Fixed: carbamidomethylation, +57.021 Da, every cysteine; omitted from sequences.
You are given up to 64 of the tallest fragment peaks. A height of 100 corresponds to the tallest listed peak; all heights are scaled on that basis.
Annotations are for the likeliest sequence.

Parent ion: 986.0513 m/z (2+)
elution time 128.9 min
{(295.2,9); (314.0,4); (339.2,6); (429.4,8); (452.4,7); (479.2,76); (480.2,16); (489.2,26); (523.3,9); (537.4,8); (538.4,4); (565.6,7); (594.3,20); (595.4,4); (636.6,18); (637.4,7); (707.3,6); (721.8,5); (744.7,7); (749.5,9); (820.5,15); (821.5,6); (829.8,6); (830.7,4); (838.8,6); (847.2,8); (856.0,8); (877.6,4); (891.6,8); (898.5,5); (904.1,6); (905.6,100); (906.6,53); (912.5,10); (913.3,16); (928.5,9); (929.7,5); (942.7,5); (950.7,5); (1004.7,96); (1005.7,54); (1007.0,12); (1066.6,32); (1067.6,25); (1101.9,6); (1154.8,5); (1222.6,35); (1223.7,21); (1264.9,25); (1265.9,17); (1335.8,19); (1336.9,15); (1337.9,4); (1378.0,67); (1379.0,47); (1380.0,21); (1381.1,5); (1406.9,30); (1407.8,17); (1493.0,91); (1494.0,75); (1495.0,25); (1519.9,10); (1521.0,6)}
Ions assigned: 295.2 y2; 479.2 y4; 594.3 y5; 707.3 y6; 1066.6 y9; 1222.6 y10; 1335.8 y11; 1406.9 y12; 1519.9 y13; 339.2 b3; 452.4 b4; 565.6 b5; 636.6 b6; 749.5 b7; 905.6 b8; 1004.7 b9; 1101.9 b10; 1264.9 b11; 1378.0 b12; 1493.0 b13; 537.4 a5; 877.6 a8; 480.2 y4 iso1; 595.4 y5 iso1; 637.4 b6 iso1; 906.6 b8 iso1; 1005.7 b9 iso1; 1067.6 y9 iso1; 1223.7 y10 iso1; 1265.9 b11 iso1; 1336.9 y11 iso1; 1379.0 b12 iso1; 1407.8 y12 iso1; 1494.0 b13 iso1; 1521.0 y13 iso1
Match: LPQLIALRVPYLDPSFE
Chance of being right: 0.99
Could also be: n/a
Mods: none
Molecular formula: C94H147N21O25
Theoretical neutral mass: 1970.0877 Da
Intensity explained: 80%
Cleavages seen: 12 of 16
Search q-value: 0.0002
Protein match: Protein hob3 (hob3, Q9UUM7)
Residues whose order the peaks leave open: L1-Q3, P14-S15, F16-E17

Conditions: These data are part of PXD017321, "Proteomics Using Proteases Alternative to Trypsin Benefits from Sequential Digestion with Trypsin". The origin of the sample is Schizosaccharomyces pombe OY26. MS/MS on LTQ Orbitrap Elite, fragmentation by CID. Fragment m/z values are accurate only to about 0.5.